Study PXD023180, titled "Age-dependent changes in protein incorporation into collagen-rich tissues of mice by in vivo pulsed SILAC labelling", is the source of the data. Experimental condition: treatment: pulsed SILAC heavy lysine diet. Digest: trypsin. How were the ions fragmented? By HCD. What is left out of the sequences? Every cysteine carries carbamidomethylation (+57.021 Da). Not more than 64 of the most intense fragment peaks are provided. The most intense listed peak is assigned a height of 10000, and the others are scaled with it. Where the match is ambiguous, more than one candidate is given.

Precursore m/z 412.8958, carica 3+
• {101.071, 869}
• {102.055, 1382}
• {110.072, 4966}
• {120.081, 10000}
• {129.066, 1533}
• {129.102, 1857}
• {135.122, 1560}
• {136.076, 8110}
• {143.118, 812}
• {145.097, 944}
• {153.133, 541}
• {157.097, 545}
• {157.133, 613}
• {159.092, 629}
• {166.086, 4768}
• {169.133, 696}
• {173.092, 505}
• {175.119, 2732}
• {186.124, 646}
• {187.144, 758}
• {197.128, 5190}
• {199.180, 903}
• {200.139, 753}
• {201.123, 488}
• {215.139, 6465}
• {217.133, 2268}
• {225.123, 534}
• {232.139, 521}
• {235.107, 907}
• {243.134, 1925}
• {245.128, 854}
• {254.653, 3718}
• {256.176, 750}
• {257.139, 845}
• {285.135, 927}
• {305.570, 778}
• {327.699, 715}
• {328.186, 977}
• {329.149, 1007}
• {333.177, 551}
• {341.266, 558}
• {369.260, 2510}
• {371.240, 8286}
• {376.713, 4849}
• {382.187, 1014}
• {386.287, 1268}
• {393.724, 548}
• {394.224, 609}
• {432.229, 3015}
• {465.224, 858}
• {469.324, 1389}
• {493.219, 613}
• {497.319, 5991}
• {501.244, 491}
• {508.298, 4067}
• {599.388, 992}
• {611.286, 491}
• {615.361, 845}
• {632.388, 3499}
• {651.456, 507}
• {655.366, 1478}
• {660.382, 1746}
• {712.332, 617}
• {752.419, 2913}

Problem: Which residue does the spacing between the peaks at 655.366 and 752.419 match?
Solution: Peak-to-peak difference 97.053; matches proline (P), residue mass 97.053.

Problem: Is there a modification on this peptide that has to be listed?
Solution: Nope.

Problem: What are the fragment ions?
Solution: [(175.119, "y1 +R"), (371.240, "y3 +PV"), (186.124, "y3++"), (508.298, "y4 +H"), (254.653, "y4++"), (655.366, "y5 +F"), (328.186, "y5++"), (752.419, "y6 +P"), (376.713, "y6++"), (243.134, "b2 +EI"), (256.176, "y2-H2O"), (432.229, "y7-H2O++"), (225.123, "b2-H2O"), (102.055, "a1"), (215.139, "a2"), (169.133, "int PV-CO"), (197.128, "int PV"), (217.133, "int PF-CO"), (245.128, "int PF"), (257.139, "int FH-CO"), (285.135, "int FH"), (382.187, "int PFH"), (110.072, "immonium H"), (120.081, "immonium F")]

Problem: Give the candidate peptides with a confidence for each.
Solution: {"EILEPFHPVR": "99%"}

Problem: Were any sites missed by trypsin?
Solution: No site was missed.

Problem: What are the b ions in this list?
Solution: b2.

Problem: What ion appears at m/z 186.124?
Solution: The annotation at m/z 186.124 is y3++, which stands for the last 3 residues (PVR), charge 2+.